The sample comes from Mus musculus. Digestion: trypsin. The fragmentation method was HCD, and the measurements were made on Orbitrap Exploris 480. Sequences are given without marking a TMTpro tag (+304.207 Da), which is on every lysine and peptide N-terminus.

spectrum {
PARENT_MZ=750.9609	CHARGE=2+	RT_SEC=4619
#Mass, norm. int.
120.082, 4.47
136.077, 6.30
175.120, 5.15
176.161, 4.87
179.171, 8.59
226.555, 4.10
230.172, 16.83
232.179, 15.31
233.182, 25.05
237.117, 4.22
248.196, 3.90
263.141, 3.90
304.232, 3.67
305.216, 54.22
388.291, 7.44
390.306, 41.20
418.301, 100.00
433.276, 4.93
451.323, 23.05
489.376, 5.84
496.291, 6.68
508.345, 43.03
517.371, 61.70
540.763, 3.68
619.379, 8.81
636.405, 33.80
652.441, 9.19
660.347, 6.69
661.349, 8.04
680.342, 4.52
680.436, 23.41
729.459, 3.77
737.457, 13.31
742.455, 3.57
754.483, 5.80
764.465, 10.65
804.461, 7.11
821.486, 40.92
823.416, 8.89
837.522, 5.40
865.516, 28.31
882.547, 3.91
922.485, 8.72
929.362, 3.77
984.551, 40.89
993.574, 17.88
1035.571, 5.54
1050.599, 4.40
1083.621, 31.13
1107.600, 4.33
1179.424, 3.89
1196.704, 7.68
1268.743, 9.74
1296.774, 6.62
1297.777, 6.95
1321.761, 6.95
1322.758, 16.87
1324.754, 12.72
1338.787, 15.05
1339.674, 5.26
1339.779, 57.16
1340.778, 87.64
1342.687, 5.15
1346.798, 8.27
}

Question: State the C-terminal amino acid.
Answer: Residue: lysine (K).

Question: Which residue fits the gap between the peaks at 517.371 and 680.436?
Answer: Delta = 163.065; match: tyrosine (Y) (residue mass 163.063).

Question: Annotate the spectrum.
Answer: 451.323: y1, 508.345: y2, 636.405: y3, 764.465: y4, 821.486: y5, 984.551: y6, 1083.621: y7, 418.301: b1, 517.371: b2, 680.436: b3, 737.457: b4, 865.516: b5, 993.574: b6, 1050.599: b7, 619.379: y3-NH3, 804.461: y5-NH3, 390.306: a1, 489.376: a2, 652.441: a3, 837.522: a5, 263.141: int VY, 136.077: imm Y, 305.216: whole tag

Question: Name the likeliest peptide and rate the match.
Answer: IVYGQQGK
Estimated confidence: confident, 99%
Lower-ranked matches: -

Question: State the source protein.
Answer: BRCA2-interacting transcriptional repressor EMSY (Emsy, Q8BMB0), residues 620 to 627.

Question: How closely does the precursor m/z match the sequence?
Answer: Compared with the calculated m/z (750.9551), the error amounts to +7.7 ppm.